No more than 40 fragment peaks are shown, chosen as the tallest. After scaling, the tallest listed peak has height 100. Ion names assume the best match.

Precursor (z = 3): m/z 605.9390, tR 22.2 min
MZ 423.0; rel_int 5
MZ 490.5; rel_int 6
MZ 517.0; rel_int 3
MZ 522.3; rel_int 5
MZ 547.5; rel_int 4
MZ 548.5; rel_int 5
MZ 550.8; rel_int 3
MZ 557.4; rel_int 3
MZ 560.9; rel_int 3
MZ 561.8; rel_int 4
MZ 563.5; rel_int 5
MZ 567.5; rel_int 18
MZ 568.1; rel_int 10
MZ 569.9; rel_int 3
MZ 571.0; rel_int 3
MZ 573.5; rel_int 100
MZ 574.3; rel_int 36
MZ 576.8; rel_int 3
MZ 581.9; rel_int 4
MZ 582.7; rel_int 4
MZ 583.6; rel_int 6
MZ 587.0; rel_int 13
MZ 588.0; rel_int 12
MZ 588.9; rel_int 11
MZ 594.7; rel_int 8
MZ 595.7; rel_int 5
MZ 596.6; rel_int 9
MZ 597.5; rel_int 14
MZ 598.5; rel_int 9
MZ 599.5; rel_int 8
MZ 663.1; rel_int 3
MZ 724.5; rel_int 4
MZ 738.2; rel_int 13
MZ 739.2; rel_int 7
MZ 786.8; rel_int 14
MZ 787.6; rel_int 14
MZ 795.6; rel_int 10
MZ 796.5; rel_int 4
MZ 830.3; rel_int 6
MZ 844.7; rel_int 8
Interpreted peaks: y9^2 at 490.5; y4 at 522.3; parent-98^3 at 573.5; y11-98^2 at 581.9; y14^2 or y15-98^2 at 738.2; y15^2 at 786.8; y7 or y16-98^2 at 795.6; y16^2 at 844.7
Match: KDPSGAS(+79.97)NPSADSPLHR
Posterior probability: 45%
Next best: KDPSGASNPSADS(+79.97)PLHR - 25%; KDPS(+79.97)GASNPSADSPLHR - 15%; KDPSGASNPS(+79.97)ADSPLHR - 10%
The peaks do not settle the modification site.
Source protein: Hepatocyte nuclear factor 3-alpha (FOXA1, P55317); Protein positions: 295-311

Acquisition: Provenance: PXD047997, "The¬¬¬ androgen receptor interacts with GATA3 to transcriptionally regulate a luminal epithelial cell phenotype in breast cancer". The sample derives from Homo sapiens. The sample: material: breast cancer cell line chromatin; extract: chromatin immunoprecipitation (RIME). Proteins were proteolysed with trypsin. Mass spectrometer LTQ Orbitrap Velos, fragmentation CID. MS2 resolution: low (0.5 m/z tolerance).